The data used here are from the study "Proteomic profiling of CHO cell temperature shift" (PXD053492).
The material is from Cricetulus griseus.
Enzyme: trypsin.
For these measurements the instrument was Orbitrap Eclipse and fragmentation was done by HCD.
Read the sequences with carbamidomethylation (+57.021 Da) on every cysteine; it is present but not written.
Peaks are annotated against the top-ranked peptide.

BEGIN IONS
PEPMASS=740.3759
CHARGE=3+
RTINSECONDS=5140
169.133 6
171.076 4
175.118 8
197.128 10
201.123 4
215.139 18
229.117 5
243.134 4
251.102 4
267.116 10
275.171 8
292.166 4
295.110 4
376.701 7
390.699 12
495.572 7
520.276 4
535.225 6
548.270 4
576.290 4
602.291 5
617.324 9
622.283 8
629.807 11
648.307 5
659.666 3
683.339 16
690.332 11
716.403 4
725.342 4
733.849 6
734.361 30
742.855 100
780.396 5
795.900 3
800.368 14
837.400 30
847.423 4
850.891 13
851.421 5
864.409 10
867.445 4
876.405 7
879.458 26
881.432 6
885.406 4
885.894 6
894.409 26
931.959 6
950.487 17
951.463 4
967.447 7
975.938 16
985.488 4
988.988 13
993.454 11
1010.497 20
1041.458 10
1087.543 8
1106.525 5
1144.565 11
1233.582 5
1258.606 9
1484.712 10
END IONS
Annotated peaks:
mz,ion
734.361,precursor-H2O+++
215.139,a2
988.988,y17++
993.454,y9
864.409,y8
275.171,y3
622.283,y6
931.959,y16++
1106.525,y10
201.123,y2-NH3
867.445,y15++
725.342,b6-H2O
243.134,b2
985.488,b8
659.666,y17+++
Peptide candidates: {"ELNEEKLEKLEELTMDGAK": 0.99}
Share of listed intensity explained: 20%; Backbone bonds with an ion: 9 of 18; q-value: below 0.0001; Source protein: Nucleolar protein 56 (Nop56, G3H451); Residues: 222-240; Measured neutral mass: 2218.106 Da; Order not fixed by the main ion series: E1-L2, E5-E8, E12-L13, T14-D16, G17-K19
Probable co-eluting peptide: YKVEYPVMYSTDPENGHIFNCIQR [z=4] - y1 175.118, b2 292.166, b4 520.276, y4 576.290, b5 683.339, y5 690.332, y6 837.400, b7 879.458, y7 950.487, b8 1010.497, y8 1087.543, y9 1144.565, y10 1258.606